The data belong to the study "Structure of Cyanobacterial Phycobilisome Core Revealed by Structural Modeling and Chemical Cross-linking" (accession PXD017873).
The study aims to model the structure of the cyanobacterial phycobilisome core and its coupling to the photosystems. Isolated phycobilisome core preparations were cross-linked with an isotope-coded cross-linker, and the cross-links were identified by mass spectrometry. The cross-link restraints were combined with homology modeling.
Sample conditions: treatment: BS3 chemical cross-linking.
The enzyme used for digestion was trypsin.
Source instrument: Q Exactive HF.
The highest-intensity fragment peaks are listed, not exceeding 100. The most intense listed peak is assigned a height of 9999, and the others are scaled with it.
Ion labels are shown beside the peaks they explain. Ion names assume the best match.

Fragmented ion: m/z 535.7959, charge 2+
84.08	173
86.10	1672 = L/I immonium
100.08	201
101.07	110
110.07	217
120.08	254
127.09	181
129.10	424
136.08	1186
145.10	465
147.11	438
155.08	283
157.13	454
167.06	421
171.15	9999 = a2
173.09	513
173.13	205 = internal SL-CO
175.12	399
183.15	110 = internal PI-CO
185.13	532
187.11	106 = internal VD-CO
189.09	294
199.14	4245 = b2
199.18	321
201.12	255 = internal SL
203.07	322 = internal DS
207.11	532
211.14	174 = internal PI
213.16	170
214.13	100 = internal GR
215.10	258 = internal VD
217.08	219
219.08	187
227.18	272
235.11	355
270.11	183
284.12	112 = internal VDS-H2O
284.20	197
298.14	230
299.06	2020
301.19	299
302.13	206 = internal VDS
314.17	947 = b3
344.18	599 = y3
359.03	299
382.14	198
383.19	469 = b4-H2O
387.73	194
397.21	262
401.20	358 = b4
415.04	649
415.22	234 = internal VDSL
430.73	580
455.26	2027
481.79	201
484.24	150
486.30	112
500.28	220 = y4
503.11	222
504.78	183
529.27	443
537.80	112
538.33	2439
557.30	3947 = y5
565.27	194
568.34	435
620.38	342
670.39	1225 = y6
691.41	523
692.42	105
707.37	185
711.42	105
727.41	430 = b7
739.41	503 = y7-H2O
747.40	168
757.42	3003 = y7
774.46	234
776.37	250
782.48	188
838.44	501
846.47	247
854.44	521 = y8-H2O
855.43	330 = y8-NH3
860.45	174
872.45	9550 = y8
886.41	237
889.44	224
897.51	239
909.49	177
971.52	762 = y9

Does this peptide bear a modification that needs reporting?
None to report.

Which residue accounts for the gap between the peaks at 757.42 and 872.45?
The gap equals 115.03 and corresponds to aspartate (D), which has a residue mass of 115.03.

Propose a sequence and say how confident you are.
#1 VVDSLGRPID (secure)